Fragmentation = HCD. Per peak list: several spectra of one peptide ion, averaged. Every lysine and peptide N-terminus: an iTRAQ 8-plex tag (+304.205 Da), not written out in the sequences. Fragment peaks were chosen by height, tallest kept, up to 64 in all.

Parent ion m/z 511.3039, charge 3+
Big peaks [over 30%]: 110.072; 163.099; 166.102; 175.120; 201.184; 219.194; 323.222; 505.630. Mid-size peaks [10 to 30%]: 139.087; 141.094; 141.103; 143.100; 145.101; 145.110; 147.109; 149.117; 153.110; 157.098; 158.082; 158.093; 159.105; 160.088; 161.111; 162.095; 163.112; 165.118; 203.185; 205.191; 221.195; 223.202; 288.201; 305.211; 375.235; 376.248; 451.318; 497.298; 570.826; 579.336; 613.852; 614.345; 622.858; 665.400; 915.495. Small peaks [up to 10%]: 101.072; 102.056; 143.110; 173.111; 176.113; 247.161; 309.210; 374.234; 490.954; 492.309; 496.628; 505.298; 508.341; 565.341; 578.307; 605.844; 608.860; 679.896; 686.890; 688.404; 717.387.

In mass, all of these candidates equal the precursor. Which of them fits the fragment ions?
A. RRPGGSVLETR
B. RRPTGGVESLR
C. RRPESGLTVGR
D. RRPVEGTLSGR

B
Matched b and y fragment ions: 3 for A, 8 for B, 4 for C and 4 for D.

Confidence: almost certain
Annotated peaks: precursor-NH3+++ (505.630), y1 (175.120), intact tag (305.211), y1-NH3 (158.093), b8++ (579.336), y3 (375.235), y2 (288.201), b9-NH3++ (614.345), b9++ (622.858), b8-NH3++ (570.826), b9-H2O++ (613.852), y9 (915.495), y7 (717.387), precursor-H2O+++ (505.298), Imm-E (102.056), b2++ (309.210)